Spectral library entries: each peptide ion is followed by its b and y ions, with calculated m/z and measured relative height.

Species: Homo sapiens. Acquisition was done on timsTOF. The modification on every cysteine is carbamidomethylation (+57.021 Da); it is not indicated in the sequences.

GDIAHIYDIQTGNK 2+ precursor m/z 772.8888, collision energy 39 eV
357.1768: 999 = b4 / 775.3945: 699 = y7 / 419.2249: 684 = y4 / 607.3198: 599 = b6 / 494.2358: 584 = b5 /
261.1557: 538 = y2 / 286.1397: 461 = b3 / 885.4101: 446 = b8 / 660.3675: 400 = y6 / 938.4578: 369 = y8 /
1188.6007: 307 = y10 / 1051.5419: 192 = y9

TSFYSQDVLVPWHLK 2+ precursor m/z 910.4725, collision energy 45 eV
680.3879: 999 = y5 / 397.2558: 959 = y3 / 260.1969: 621 = y2 / 336.1554: 621 = b3 / 1106.6357: 527 = y9 /
892.5403: 496 = y7 / 779.4563: 378 = y6 / 583.3351: 330 = y4 / 991.6088: 220 = y8 / 829.3363: 205 = b7 /
1041.4888: 157 = b9 / 928.4047: 79 = b8

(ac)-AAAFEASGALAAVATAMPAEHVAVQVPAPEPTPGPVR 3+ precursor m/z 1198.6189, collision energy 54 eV
603.2773: 999 = b6 / 690.3093: 955 = b7 / 852.4574: 946 = y8 / 1176.1124: 876 = y23++ / 1344.6794: 859 = b15 /
403.1976: 841 = b4 / 1024.5498: 798 = y20++ / 185.0921: 789 = b2 / 608.8379: 789 = y12++ / 1296.6837: 745 = y26++ /
1090.0701: 736 = y21++ / 532.2402: 719 = b5 / 747.3308: 675 = b8 / 723.4148: 666 = y7 / 1002.4891: 639 = b11 /
1172.5946: 491 = b13 / 256.1292: 473 = b3 / 931.4520: 447 = b10 / 1332.2024: 438 = y27++ / 559.3036: 430 = y11++ /
1211.6310: 377 = y24++ / 1261.1652: 350 = y25++ / 1125.5886: 333 = y22++ / 1117.6000: 307 = y11 / 818.3679: 289 = b9 /
1216.6685: 245 = y12 / 1344.7271: 123 = y13 / 1073.5262: 114 = b12

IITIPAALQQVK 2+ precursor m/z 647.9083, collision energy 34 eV
854.5095: 999 = y8 / 328.2231: 422 = b3 / 757.4567: 317 = y7 / 227.1754: 302 = b2 / 967.5935: 243 = y9 /
374.2398: 162 = y3 / 686.4196: 148 = y6 / 1068.6411: 141 = y10 / 1181.7252: 113 = y11 / 502.2984: 98 = y4 /
441.3072: 46 = b4

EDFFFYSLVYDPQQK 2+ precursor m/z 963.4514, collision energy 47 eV
500.2827: 999 = y4 / 392.1452: 924 = b3 / 1077.5575: 887 = y9 / 539.2136: 850 = b4 / 877.4414: 821 = y7 /
849.3454: 765 = b6 / 990.5255: 719 = y8 / 778.3730: 700 = y6 / 245.0768: 672 = b2 / 686.2820: 486 = b5 /
1240.6208: 467 = y10 / 275.1714: 364 = y2 / 615.3097: 261 = y5 / 1387.6892: 196 = y11 / 936.3774: 187 = b7

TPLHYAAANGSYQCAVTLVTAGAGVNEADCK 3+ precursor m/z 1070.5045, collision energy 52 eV
482.2137: 999 = y9++ / 736.2930: 745 = y6 / 622.2501: 728 = y5 / 963.4200: 635 = y9 / 892.3829: 601 = y8 /
612.3140: 593 = b5 / 623.7962: 559 = b12++ / 449.2507: 550 = b4 / 702.8430: 525 = y14++ / 1192.5262: 415 = y12 /
1291.5947: 406 = y13 / 1091.4786: 372 = y11 / 493.2075: 364 = y4 / 754.3882: 364 = b7 / 683.3511: 322 = b6 /
1020.4415: 305 = y10 / 825.4254: 195 = b8

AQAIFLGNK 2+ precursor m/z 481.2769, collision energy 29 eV
762.4509: 999 = y7 / 318.1772: 532 = y3 / 431.2613: 532 = y4 / 578.3297: 526 = y5 / 271.1401: 355 = b3 /
890.5094: 319 = y8 / 691.4138: 177 = y6

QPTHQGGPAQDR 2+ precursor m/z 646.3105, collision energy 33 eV
592.2838: 999 = b5 / 1117.5021: 815 = b11 / 700.3373: 739 = y7 / 828.3959: 727 = y8 / 965.4548: 684 = y9 /
464.2252: 640 = b4 / 1066.5024: 565 = y10 / 643.3158: 543 = y6 / 586.2944: 250 = y5

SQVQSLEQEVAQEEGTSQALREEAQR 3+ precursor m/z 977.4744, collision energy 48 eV
374.2146: 999 = y3 / 644.8339: 961 = y11++ / 530.2569: 711 = b5 / 1080.0198: 696 = y19++ / 900.4421: 681 = b8 /
1244.5991: 674 = y22++ / 1015.9905: 659 = y18++ / 901.9350: 628 = y16++ / 866.4164: 613 = y15++ / 315.1663: 583 = b3 /
1201.0831: 560 = y21++ / 1144.5411: 530 = y20++ / 802.3871: 462 = y14++ / 216.0979: 454 = b2 / 443.2249: 454 = b4 /
772.3835: 454 = b7 / 951.4692: 431 = y17++ / 394.7041: 333 = y6++ / 1308.6284: 333 = y23++ / 972.5221: 212 = y8

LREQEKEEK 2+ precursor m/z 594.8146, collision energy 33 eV
405.1980: 999 = y3 / 919.4367: 712 = y7 / 527.2936: 606 = b4 / 656.3362: 581 = b5 / 784.4312: 565 = b6 /
533.2930: 418 = y4 / 662.3356: 385 = y5 / 1042.5164: 352 = b8 / 790.3941: 311 = y6 / 913.4738: 303 = b7

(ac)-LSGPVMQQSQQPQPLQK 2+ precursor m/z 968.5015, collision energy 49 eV
397.2082: 999 = b4 / 627.3171: 783 = b6 / 1440.7263: 693 = y12 / 496.2766: 624 = b5 / 1226.5834: 500 = b11 /
1323.6361: 500 = b12 / 710.4196: 488 = y6 / 970.4662: 102 = b9

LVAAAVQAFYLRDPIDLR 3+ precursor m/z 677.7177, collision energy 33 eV
803.4410: 999 = y13++ / 213.1598: 988 = b2 / 959.5309: 988 = y17++ / 753.9068: 956 = y12++ / 874.4781: 935 = y15++ /
909.9967: 849 = y16++ / 355.2340: 827 = b4 / 613.3668: 827 = y5 / 284.1969: 719 = b3 / 288.2030: 709 = y2 /
689.8775: 591 = y11++